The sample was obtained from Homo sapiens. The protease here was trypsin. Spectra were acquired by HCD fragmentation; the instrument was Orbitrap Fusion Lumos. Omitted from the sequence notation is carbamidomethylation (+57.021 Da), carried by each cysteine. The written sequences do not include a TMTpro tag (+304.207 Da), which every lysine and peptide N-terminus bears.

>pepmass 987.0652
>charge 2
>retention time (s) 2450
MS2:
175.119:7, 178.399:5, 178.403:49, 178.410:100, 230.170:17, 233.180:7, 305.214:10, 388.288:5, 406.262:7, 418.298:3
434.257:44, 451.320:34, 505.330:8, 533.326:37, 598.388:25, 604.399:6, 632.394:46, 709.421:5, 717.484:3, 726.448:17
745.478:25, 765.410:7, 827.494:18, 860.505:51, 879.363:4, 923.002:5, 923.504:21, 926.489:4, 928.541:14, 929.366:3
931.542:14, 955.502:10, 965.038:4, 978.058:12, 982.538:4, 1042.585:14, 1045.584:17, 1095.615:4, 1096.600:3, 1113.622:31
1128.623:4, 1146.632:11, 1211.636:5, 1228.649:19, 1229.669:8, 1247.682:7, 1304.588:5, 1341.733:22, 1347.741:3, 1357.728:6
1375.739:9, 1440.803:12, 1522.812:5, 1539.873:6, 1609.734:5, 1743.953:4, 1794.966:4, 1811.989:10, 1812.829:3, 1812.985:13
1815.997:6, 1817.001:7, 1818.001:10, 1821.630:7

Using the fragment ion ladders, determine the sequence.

In neutral form, the 2+ precursor at m/z 987.0652 has a mass of 1972.116 Da.

y series, C-terminal end first, starting from the mass of water plus a proton (19.018):
y1 451.320: +432.302 = K(+304.21)
y2 598.388: +147.068 = F
y3 726.448: +128.060 = Q
y4 827.494: +101.046 = T
y5 928.541: +101.047 = T
y6 1042.585: +114.044 = N
y7 1113.622: +71.037 = A
y8 1228.649: +115.027 = D
y9 1341.733: +113.084 = L/I
y10 1440.803: +99.070 = V
y11 1539.873: +99.070 = V
MH+ minus the last y ion: 433.25 = E with the terminal +304.21

Here is the b series, read from the N-terminus and starting from a proton (1.007):
b1 434.257: +433.250 = E with the terminal +304.21
b2 533.326: +99.069 = V
b3 632.394: +99.068 = V
b4 745.478: +113.084 = L/I
b5 860.505: +115.027 = D
b6 931.542: +71.037 = A
b7 1045.584: +114.042 = N
b8 1146.632: +101.048 = T
b9 1247.682: +101.050 = T
b10 1375.739: +128.057 = Q
b11 1522.812: +147.073 = F
Subtracting water and the last b ion from MH+: 432.30 = K(+304.21)

The peptide EVVLDANTTQFK is the match, with a theoretical mass of 1972.113 Da. Note that the steps do not separate L from I.

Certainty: almost certain, 99%
Fragment assignments: 451.32 = y1, 598.39 = y2, 726.45 = y3, 827.49 = y4, 928.54 = y5, 1042.59 = y6, 1113.62 = y7, 1228.65 = y8, 1341.73 = y9, 1440.80 = y10, 1539.87 = y11, 434.26 = b1, 533.33 = b2, 632.39 = b3, 745.48 = b4, 860.51 = b5, 931.54 = b6, 1045.58 = b7, 1146.63 = b8, 1247.68 = b9, 1375.74 = b10, 1522.81 = b11, 709.42 = y3-17, 1095.62 = y7-18, 1096.60 = y7-17, 1128.62 = b8-18, 1229.67 = b9-18, 1357.73 = b10-18, 406.26 = a1, 505.33 = a2, 604.40 = a3, 717.48 = a4, 1347.74 = a10, 978.06 = precursor-18^2, 305.21 = whole tag